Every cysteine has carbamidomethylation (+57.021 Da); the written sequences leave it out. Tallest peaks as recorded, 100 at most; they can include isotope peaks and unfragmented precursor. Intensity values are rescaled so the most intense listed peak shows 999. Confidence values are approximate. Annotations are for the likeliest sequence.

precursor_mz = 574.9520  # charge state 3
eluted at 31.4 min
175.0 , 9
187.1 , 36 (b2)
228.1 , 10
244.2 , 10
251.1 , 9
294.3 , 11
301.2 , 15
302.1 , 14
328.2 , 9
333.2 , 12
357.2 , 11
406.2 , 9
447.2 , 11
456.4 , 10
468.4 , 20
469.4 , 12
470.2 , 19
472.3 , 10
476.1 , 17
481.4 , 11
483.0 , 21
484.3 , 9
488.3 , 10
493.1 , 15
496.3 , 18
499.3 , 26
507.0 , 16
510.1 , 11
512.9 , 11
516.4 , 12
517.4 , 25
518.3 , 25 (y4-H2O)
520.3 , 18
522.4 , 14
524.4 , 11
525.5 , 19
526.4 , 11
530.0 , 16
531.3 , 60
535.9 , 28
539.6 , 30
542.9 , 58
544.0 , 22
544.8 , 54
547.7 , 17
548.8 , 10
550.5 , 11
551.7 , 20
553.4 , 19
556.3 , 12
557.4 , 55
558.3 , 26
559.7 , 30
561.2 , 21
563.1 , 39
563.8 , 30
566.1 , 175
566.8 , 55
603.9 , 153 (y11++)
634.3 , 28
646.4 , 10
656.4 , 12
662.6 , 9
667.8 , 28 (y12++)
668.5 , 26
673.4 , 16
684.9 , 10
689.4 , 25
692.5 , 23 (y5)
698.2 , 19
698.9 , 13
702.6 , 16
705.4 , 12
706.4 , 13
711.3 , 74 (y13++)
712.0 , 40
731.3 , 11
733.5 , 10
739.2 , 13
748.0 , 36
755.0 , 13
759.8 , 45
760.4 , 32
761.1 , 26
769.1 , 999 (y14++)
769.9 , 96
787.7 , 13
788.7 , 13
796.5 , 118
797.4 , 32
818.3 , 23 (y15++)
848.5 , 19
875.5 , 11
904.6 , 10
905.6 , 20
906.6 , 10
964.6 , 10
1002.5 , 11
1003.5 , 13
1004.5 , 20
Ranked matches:
#1 SVDSQGASGQNRIEFK - 0.99
Intensity explained: 39%; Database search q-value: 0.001; From protein: Molybdopterin molybdenumtransferase (moeA, P65407); Neutral mass: 1721.834 Da; Residues whose order the peaks leave open: G6-N11, R12-K16

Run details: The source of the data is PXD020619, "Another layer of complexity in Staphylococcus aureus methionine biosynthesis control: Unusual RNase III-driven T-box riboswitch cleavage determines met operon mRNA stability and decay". The sample analysed here came from Staphylococcus aureus subsp. aureus str. Newman. Recorded for this sample: strain: Newman; material: cells; medium: chemically defined medium without methionine; treatment: methionine addition after methionine deprivation; dose: 10 mM methionine; time: 240 min after methionine addition; method: Orbitrap Elite, label-free. Protease used: trypsin. For these spectra the fragmentation method was CID. Fragment masses are of low resolution, good to about 0.5 m/z.